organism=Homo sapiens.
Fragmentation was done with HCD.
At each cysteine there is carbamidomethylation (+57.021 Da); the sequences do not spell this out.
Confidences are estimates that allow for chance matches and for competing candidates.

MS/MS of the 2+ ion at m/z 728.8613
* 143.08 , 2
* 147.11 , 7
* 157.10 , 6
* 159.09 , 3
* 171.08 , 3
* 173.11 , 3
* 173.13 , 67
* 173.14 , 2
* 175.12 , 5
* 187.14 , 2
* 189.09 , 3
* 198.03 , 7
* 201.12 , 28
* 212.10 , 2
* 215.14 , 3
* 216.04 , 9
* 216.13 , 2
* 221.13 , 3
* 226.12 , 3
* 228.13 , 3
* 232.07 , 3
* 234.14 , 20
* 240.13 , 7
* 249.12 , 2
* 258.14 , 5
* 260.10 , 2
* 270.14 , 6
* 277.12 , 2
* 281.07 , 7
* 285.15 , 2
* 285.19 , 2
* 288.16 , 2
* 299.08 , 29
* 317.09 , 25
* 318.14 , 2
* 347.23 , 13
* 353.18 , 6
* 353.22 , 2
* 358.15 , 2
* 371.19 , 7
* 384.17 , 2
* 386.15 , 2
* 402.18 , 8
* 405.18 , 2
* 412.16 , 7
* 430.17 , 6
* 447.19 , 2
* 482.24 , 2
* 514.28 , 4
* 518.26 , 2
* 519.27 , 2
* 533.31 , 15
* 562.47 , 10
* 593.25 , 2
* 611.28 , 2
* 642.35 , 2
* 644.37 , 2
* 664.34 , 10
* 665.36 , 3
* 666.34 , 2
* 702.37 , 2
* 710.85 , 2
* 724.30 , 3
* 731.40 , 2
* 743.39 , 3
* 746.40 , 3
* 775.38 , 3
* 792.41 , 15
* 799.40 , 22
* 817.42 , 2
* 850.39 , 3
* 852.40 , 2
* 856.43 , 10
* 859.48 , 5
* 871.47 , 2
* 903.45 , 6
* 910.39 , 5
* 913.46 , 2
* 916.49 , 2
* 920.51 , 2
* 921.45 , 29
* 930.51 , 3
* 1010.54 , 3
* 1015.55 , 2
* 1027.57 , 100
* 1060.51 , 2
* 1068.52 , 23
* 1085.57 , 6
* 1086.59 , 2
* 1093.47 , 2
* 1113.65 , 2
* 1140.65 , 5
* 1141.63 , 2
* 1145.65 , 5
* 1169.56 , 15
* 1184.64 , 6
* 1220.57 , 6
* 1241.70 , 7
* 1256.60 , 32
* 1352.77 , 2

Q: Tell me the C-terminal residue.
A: Residue: lysine (K).

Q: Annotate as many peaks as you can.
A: y1 +K (147.11) | y2 +S (234.14) | y3 +I (347.23) | y4 +W (533.31) | y5 +M (664.34) | y6 +Q (792.41) | y7 +Q[Deamidated] (921.45) | y8 +F (1068.52) | y9 +T (1169.56) | y10 +S (1256.60) | b2 +SL (201.12) | b3 +S (288.16) | y2-H2O (216.13) | b3-H2O (270.14) | b4-H2O (371.19) | b5-H2O (518.26) | b9-NH3 (1093.47) | a2 (173.13) | internal ST-H2O (171.08) | internal ST (189.09) | internal TF-CO (221.13) | internal TF (249.12) | internal QM (260.10) | internal FQ[Deamidated] (277.12) | internal FQ[Deamidated]Q (405.18) | immonium W (159.09)

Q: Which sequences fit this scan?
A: SLSTFQ[Deamidated]QMWISK
Confidence: fairly high

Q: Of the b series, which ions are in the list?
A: b2 and b3.